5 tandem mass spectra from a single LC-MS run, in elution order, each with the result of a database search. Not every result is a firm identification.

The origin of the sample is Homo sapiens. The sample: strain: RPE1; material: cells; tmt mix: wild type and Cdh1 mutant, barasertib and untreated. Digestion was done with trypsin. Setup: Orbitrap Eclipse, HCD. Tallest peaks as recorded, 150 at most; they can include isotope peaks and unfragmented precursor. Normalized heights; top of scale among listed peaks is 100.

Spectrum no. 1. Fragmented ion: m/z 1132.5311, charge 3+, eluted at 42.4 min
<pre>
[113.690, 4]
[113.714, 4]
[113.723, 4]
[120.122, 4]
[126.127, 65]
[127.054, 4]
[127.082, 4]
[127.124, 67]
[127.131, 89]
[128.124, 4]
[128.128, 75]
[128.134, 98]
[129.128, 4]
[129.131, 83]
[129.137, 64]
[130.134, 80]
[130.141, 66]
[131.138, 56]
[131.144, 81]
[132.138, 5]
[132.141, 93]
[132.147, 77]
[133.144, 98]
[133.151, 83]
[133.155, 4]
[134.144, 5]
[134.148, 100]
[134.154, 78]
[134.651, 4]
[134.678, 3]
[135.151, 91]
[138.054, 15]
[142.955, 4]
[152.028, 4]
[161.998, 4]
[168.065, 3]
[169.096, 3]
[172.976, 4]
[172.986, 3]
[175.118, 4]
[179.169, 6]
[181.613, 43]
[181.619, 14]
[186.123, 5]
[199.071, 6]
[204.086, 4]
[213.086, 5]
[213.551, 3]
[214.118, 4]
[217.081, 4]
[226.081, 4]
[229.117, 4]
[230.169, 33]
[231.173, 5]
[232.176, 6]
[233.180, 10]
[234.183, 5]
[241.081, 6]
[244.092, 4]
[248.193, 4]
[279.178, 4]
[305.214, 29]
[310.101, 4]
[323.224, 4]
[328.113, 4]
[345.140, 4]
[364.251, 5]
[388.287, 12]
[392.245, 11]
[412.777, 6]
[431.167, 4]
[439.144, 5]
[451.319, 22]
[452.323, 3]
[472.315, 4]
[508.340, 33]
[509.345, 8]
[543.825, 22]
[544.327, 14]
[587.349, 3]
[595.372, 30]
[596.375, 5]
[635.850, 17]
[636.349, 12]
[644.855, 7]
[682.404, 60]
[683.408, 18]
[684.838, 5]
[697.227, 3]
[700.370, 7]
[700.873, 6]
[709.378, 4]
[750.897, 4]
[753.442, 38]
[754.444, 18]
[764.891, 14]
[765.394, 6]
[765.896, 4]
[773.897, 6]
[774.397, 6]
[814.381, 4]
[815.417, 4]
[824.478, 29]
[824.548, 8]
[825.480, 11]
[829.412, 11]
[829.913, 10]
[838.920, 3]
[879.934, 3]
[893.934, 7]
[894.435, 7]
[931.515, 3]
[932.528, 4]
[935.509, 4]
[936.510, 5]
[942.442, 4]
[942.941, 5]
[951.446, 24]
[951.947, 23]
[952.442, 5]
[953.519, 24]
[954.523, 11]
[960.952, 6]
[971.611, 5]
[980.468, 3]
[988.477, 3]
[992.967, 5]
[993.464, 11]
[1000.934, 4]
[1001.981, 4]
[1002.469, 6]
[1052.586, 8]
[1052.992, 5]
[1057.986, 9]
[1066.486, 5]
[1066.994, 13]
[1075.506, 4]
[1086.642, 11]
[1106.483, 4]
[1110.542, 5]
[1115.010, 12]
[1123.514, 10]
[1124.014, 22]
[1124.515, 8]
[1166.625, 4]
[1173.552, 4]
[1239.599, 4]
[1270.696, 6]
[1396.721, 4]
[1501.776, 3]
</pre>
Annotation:
m/z 126.13: reporter ion
m/z 127.12: reporter ion
m/z 127.13: reporter ion
m/z 128.12: reporter ion
m/z 128.13: reporter ion
m/z 128.13: reporter ion
m/z 129.13: reporter ion
m/z 129.13: reporter ion
m/z 129.14: reporter ion
m/z 130.13: reporter ion
m/z 130.14: reporter ion
m/z 131.14: reporter ion
m/z 131.14: reporter ion
m/z 132.14: reporter ion
m/z 132.14: reporter ion
m/z 132.15: reporter ion
m/z 133.14: reporter ion
m/z 133.15: reporter ion
m/z 133.16: reporter ion
m/z 134.14: reporter ion
m/z 134.15: reporter ion
m/z 134.15: reporter ion
m/z 135.15: reporter ion
m/z 186.12: internal NV-28
m/z 199.07: internal DT-18
m/z 214.12: internal NV
m/z 217.08: internal DT
m/z 226.08: internal EN-18
m/z 229.12: internal VE
m/z 244.09: internal EN
m/z 305.21: tag ion
m/z 345.14: internal TEN
m/z 364.25: a1
m/z 392.25: b1
m/z 412.78: b2^2+
m/z 451.32: y1
m/z 452.32: y1 13C
m/z 508.34: y2
m/z 509.35: y2 13C
m/z 543.83: b4^2+
m/z 544.33: b4^2+ 13C
m/z 595.37: y3
m/z 596.38: y3 13C
m/z 635.85: b6-98^2+
m/z 636.35: b6-98^2+ 13C
m/z 682.40: y4
m/z 683.41: y4 13C
m/z 684.84: b6^2+
m/z 700.37: b7-98^2+
m/z 700.87: b7-98^2+ 13C
m/z 753.44: y5
m/z 754.44: y5 13C
m/z 764.89: b8-98^2+
m/z 765.39: b8-98^2+ 13C
m/z 765.90: b8-98^2+ 13C2
m/z 824.48: y6
m/z 824.55: b2
m/z 825.48: y6 13C
m/z 829.41: b9-98^2+
m/z 829.91: b9-98^2+ 13C
m/z 893.93: b10-98^2+
m/z 894.44: b10-98^2+ 13C
m/z 935.51: y7-18
m/z 951.45: b11-98^2+
m/z 951.95: b11-98^2+ 13C
m/z 952.44: b11-98^2+ 13C2
m/z 953.52: y7
m/z 954.52: y7 13C
m/z 971.61: b3
m/z 1052.59: y8
m/z 1066.49: b13-98^2+
m/z 1086.64: b4
m/z 1106.48: b13-18^2+
m/z 1123.51: b14-98^2+
m/z 1124.01: b14-98^2+ 13C
m/z 1124.52: b14-98^2+ 13C2
m/z 1166.63: y9
m/z 1270.70: b6-98
m/z 1396.72: y11
Ranked matches:
1) [+304.2071]-SK[+304.2071]FDS[+79.9663]DEEEEDTENVEAASSGK[+304.2071] - high

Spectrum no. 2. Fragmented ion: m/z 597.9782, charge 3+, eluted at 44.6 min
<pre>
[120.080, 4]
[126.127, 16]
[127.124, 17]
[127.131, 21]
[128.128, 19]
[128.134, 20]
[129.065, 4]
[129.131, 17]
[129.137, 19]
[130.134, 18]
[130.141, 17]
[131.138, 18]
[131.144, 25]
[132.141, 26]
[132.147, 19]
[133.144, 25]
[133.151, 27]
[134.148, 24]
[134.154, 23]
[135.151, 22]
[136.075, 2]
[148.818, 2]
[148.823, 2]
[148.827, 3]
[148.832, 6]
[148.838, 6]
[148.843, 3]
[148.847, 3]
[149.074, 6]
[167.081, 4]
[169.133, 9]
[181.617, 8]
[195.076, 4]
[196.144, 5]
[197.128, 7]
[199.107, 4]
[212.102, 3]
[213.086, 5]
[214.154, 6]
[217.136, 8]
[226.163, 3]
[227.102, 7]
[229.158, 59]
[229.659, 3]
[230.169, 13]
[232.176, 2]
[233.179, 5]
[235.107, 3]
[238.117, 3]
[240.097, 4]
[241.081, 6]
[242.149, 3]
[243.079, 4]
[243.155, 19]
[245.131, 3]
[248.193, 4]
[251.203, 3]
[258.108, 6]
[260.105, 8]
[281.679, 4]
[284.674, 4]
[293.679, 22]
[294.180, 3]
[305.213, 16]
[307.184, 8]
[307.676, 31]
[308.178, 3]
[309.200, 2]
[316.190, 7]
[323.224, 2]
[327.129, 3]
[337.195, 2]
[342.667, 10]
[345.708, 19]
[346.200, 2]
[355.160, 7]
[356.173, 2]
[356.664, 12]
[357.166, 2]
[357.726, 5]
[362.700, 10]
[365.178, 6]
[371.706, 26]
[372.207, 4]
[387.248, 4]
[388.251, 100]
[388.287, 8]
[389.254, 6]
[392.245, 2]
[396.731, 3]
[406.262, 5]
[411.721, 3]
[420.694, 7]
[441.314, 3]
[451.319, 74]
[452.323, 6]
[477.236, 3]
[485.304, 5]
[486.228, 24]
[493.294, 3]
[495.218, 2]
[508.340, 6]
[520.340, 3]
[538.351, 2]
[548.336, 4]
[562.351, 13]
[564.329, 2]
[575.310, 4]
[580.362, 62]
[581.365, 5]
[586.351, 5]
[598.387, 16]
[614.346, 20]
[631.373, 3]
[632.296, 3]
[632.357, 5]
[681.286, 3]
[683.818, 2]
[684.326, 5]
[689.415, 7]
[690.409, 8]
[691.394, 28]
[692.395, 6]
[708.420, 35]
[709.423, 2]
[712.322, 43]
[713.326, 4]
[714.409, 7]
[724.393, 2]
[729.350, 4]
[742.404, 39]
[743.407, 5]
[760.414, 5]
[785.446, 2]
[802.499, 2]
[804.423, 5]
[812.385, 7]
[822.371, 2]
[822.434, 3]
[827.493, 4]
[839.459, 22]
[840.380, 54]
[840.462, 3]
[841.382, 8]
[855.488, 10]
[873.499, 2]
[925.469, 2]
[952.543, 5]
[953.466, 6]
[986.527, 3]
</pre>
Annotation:
m/z 126.13: reporter ion
m/z 127.12: reporter ion
m/z 127.13: reporter ion
m/z 128.13: reporter ion
m/z 128.13: reporter ion
m/z 129.13: reporter ion
m/z 129.14: reporter ion
m/z 130.13: reporter ion
m/z 130.14: reporter ion
m/z 131.14: reporter ion
m/z 131.14: reporter ion
m/z 132.14: reporter ion
m/z 132.15: reporter ion
m/z 133.14: reporter ion
m/z 133.15: reporter ion
m/z 134.15: reporter ion
m/z 134.15: reporter ion
m/z 135.15: reporter ion
m/z 199.11: internal PE-28
m/z 214.15: internal QI-28
m/z 217.14: internal IM-28
m/z 226.16: y1^2+
m/z 227.10: internal PE
m/z 240.10: internal EQ-18
m/z 242.15: internal QI
m/z 245.13: internal IM
m/z 258.11: internal EQ
m/z 260.11: internal MQ
m/z 281.68: y2-18^2+
m/z 305.21: tag ion
m/z 345.71: y3-18^2+
m/z 346.20: y3-17^2+
m/z 355.16: internal PEQ
m/z 411.72: y4-17^2+
m/z 451.32: y1
m/z 452.32: y1 13C
m/z 485.30: b2-98
m/z 486.23: b1
m/z 562.35: y2-18
m/z 580.36: y2
m/z 581.37: y2 13C
m/z 614.35: b3-98
m/z 684.33: a3
m/z 690.41: y3-18
m/z 691.39: y3-17
m/z 692.40: y3-17 13C
m/z 708.42: y3
m/z 709.42: y3 13C
m/z 712.32: b3
m/z 713.33: b3 13C
m/z 742.40: b4-98
m/z 743.41: b4-98 13C
m/z 812.39: a4
m/z 822.37: b4-18
m/z 822.43: y4-17
m/z 839.46: y4
m/z 840.38: b4
m/z 840.46: y4 13C
m/z 841.38: b4 13C
m/z 855.49: b5-98
m/z 925.47: a5
m/z 952.54: y5
m/z 953.47: b5
m/z 986.53: b6-98
Ranked matches:
1) [+304.2071]-T[+79.9663]PEQIMQEK[+304.2071] - high

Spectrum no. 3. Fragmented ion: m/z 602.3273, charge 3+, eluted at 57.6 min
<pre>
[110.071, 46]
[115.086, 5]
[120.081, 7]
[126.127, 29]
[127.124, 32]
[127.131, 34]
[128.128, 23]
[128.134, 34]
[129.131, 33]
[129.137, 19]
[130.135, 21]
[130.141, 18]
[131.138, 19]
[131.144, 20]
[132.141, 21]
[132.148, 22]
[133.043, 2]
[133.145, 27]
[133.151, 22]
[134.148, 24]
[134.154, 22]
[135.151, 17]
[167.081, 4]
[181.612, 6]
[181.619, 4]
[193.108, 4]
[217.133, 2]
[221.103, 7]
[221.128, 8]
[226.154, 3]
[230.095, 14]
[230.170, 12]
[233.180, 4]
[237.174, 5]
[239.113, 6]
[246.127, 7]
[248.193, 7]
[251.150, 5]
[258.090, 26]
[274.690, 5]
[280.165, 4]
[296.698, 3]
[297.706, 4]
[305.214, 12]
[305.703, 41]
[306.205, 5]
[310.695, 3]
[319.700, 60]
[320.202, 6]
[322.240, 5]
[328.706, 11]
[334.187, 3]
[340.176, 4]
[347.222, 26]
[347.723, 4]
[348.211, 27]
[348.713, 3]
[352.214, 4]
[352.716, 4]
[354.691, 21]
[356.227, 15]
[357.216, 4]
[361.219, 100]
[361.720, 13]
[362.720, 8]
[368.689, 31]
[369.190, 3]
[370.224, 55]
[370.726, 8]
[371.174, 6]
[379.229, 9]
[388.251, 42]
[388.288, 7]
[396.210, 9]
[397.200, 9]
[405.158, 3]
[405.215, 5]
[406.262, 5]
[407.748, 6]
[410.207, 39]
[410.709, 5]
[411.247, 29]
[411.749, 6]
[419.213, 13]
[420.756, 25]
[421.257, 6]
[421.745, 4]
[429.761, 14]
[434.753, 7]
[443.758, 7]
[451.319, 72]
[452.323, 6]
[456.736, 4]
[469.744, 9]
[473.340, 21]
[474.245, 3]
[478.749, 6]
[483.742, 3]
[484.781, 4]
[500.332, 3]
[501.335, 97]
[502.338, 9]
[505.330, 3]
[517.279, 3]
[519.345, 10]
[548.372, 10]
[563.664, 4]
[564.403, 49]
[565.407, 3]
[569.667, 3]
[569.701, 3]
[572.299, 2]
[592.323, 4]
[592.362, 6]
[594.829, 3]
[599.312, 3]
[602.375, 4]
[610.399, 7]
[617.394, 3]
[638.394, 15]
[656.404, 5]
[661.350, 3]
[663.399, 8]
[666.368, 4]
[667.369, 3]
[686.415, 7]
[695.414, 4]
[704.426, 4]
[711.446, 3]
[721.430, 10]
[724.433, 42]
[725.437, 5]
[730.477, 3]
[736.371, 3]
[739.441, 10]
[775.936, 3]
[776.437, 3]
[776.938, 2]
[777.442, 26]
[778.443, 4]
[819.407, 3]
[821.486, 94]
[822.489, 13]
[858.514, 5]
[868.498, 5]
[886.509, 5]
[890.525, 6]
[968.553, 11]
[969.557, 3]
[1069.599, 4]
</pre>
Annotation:
m/z 110.07: Imm-H
m/z 120.08: Imm-F
m/z 126.13: reporter ion
m/z 127.12: reporter ion
m/z 127.13: reporter ion
m/z 128.13: reporter ion
m/z 128.13: reporter ion
m/z 129.13: reporter ion
m/z 129.14: reporter ion
m/z 130.14: reporter ion
m/z 130.14: reporter ion
m/z 131.14: reporter ion
m/z 131.14: reporter ion
m/z 132.14: reporter ion
m/z 132.15: reporter ion
m/z 133.04: Imm-C(cam)
m/z 133.15: reporter ion
m/z 133.15: reporter ion
m/z 134.15: reporter ion
m/z 134.15: reporter ion
m/z 135.15: reporter ion
m/z 221.10: internal HT-18
m/z 230.10: internal PC[+57.0215]-28
m/z 239.11: internal HT
m/z 251.15: internal IH
m/z 258.09: internal PC[+57.0215]
m/z 305.21: tag ion
m/z 319.70: b3-98^2+
m/z 320.20: b3-98^2+ 13C
m/z 368.69: b3^2+
m/z 369.19: b3^2+ 13C
m/z 370.22: b4-98^2+
m/z 370.73: b4-98^2+ 13C
m/z 371.17: internal PC[+57.0215]L
m/z 405.16: internal FPC[+57.0215]
m/z 410.21: b4-18^2+
m/z 410.71: b4-18^2+ 13C
m/z 411.25: y4^2+
m/z 411.75: y4^2+ 13C
m/z 419.21: b4^2+
m/z 443.76: b5-98^2+
m/z 451.32: y1
m/z 452.32: y1 13C
m/z 483.74: b5-18^2+
m/z 484.78: y5^2+
m/z 501.34: b2-98
m/z 502.34: b2-98 13C
m/z 564.40: y2
m/z 565.41: y2 13C
m/z 569.67: precursor-98^3+
m/z 572.30: b7-98^2+
m/z 594.83: y7-18^2+
m/z 599.31: b2
m/z 638.39: b3-98
m/z 724.43: y3
m/z 725.44: y3 13C
m/z 736.37: b3
m/z 739.44: b4-98
m/z 819.41: b4-18
m/z 821.49: y4
m/z 822.49: y4 13C
m/z 886.51: b5-98
m/z 968.55: y5
m/z 969.56: y5 13C
m/z 1069.60: y6
Ranked matches:
1) [+304.2071]-T[+79.9663]IHTFPC[+57.0215]LK[+304.2071] - high

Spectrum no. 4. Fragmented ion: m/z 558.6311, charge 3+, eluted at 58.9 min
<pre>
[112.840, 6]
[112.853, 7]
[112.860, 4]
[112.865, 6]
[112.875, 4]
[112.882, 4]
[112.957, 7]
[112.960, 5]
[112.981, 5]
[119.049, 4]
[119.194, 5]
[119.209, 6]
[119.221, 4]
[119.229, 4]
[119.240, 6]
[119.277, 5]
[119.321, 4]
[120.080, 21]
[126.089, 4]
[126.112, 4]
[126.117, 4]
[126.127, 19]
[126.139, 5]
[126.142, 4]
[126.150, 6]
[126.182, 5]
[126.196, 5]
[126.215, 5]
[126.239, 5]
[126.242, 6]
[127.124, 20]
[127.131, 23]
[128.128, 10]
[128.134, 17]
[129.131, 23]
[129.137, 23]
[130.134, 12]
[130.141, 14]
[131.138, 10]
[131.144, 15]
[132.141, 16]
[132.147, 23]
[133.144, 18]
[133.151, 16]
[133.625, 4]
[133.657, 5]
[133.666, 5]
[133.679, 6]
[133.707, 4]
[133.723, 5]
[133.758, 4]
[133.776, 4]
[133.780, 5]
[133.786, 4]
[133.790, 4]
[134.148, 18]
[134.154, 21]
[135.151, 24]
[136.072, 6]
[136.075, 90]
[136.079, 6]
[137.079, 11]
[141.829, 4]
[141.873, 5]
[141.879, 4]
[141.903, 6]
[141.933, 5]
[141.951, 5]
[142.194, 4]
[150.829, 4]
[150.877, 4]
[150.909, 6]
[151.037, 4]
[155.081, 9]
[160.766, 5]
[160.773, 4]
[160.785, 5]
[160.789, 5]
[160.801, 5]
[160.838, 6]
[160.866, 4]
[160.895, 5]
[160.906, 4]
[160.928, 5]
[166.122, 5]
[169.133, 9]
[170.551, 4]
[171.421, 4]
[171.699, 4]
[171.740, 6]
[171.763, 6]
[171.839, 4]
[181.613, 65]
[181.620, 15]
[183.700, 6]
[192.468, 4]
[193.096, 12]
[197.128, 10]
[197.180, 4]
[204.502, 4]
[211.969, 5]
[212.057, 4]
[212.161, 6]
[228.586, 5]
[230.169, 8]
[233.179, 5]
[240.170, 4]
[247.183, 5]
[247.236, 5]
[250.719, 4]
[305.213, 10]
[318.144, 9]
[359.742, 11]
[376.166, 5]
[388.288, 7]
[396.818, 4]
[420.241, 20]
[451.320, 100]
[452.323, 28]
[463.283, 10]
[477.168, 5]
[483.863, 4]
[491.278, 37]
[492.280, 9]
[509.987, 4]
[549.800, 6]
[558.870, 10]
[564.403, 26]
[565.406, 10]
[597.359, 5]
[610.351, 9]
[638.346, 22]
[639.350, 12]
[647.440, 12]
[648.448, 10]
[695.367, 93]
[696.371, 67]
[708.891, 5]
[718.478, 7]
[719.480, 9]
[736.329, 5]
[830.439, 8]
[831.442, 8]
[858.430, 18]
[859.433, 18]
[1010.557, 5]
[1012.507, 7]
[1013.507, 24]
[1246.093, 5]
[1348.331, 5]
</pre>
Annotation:
m/z 120.08: Imm-F
m/z 126.12: reporter ion
m/z 126.13: reporter ion
m/z 127.12: reporter ion
m/z 127.13: reporter ion
m/z 128.13: reporter ion
m/z 128.13: reporter ion
m/z 129.13: reporter ion
m/z 129.14: reporter ion
m/z 130.13: reporter ion
m/z 130.14: reporter ion
m/z 131.14: reporter ion
m/z 131.14: reporter ion
m/z 132.14: reporter ion
m/z 132.15: reporter ion
m/z 133.14: reporter ion
m/z 133.15: reporter ion
m/z 134.15: reporter ion
m/z 134.15: reporter ion
m/z 135.15: reporter ion
m/z 136.08: Imm-Y
m/z 137.08: Imm-Y 13C
m/z 305.21: tag ion
m/z 359.74: y4-98^2+
m/z 420.24: b1
m/z 451.32: y1
m/z 452.32: y1 13C
m/z 463.28: a2
m/z 491.28: b2
m/z 492.28: b2 13C
m/z 564.40: y2
m/z 565.41: y2 13C
m/z 610.35: a3
m/z 638.35: b3
m/z 639.35: b3 13C
m/z 647.44: y3-98
m/z 695.37: b4
m/z 696.37: b4 13C
m/z 718.48: y4-98
m/z 830.44: a5
m/z 831.44: a5 13C
m/z 858.43: b5
m/z 859.43: b5 13C
m/z 1012.51: b7-98
Ranked matches:
1) [+304.2071]-DAFGYAT[+79.9663]LK[+304.2071] - high

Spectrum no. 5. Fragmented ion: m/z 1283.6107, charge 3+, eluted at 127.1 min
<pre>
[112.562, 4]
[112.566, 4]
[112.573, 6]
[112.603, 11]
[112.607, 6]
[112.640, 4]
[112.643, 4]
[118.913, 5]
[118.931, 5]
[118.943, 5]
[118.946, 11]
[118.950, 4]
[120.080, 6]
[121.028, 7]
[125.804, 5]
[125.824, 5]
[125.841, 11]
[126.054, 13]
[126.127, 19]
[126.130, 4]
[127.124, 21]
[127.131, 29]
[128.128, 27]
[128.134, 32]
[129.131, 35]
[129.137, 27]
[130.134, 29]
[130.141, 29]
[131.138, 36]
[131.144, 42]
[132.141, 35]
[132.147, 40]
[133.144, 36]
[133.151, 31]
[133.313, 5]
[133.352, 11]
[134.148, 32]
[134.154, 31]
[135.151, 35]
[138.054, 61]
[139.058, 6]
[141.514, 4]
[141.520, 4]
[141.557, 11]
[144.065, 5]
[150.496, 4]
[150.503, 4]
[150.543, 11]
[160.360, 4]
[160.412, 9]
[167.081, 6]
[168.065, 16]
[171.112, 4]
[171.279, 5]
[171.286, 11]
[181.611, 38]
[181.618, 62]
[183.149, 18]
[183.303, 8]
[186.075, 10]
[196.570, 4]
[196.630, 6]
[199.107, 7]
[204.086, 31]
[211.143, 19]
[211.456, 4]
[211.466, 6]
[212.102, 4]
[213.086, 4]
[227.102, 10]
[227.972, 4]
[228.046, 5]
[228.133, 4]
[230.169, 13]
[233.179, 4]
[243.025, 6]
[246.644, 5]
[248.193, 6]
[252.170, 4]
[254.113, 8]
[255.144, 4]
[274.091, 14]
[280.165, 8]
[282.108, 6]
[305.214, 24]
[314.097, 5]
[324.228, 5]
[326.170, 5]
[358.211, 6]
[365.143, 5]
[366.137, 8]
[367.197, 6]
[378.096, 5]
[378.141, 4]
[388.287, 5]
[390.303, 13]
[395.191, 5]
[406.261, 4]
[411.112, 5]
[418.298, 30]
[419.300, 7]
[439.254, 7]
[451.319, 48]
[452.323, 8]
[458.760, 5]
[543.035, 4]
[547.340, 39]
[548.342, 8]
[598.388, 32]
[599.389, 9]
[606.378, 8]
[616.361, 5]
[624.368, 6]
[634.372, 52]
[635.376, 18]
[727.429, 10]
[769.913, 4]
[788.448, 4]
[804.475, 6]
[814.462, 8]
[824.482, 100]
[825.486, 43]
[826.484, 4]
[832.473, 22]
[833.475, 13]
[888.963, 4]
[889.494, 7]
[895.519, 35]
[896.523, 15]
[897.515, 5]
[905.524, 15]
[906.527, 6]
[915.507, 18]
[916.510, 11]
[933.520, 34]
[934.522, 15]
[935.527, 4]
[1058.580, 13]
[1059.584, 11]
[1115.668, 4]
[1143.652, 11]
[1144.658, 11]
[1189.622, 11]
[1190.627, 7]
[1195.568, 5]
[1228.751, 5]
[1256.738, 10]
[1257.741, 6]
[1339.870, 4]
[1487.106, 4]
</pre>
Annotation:
m/z 120.08: Imm-F
m/z 126.13: reporter ion
m/z 126.13: reporter ion
m/z 127.12: reporter ion
m/z 127.13: reporter ion
m/z 128.13: reporter ion
m/z 128.13: reporter ion
m/z 129.13: reporter ion
m/z 129.14: reporter ion
m/z 130.13: reporter ion
m/z 130.14: reporter ion
m/z 131.14: reporter ion
m/z 131.14: reporter ion
m/z 132.14: reporter ion
m/z 132.15: reporter ion
m/z 133.14: reporter ion
m/z 133.15: reporter ion
m/z 134.15: reporter ion
m/z 134.15: reporter ion
m/z 135.15: reporter ion
m/z 171.11: internal PT-28
m/z 183.15: internal PL-28
m/z 199.11: internal PT
m/z 211.14: internal PL
m/z 227.10: internal PE
m/z 305.21: tag ion
m/z 324.23: internal PLL
m/z 358.21: internal PIF
m/z 378.10: internal DDM[+15.9949]
m/z 378.14: internal S[+79.9663]PI
m/z 390.30: a1
m/z 418.30: b1
m/z 419.30: b1 13C
m/z 439.25: y5-18^2+
m/z 451.32: y1
m/z 452.32: y1 13C
m/z 547.34: b2
m/z 548.34: b2 13C
m/z 598.39: y2
m/z 599.39: y2 13C
m/z 606.38: a3
m/z 616.36: b3-18
m/z 634.37: b3
m/z 635.38: b3 13C
m/z 727.43: y3
m/z 804.48: a5
m/z 814.46: b5-18
m/z 824.48: y4
m/z 825.49: y4 13C
m/z 826.48: y4 13C2
m/z 832.47: b5
m/z 833.48: b5 13C
m/z 895.52: y5
m/z 896.52: y5 13C
m/z 905.52: a6
m/z 906.53: a6 13C
m/z 915.51: b6-18
m/z 916.51: b6-18 13C
m/z 933.52: b6
m/z 934.52: b6 13C
m/z 935.53: b6 13C2
m/z 1058.58: y6
m/z 1059.58: y6 13C
m/z 1115.67: a8
m/z 1143.65: b8
m/z 1144.66: b8 13C
m/z 1189.62: y7
m/z 1190.63: y7 13C
m/z 1228.75: a9
m/z 1256.74: b9
m/z 1257.74: b9 13C
Ranked matches:
1) [+304.2071]-LESPTTPLLDDM[+15.9949]DGSQDS[+79.9663]PIFMYAPEFK[+304.2071] - medium
2) [+304.2071]-LESPTTPLLDDM[+15.9949]DGS[+79.9663]QDSPIFMYAPEFK[+304.2071] - very low
Localization is not certain.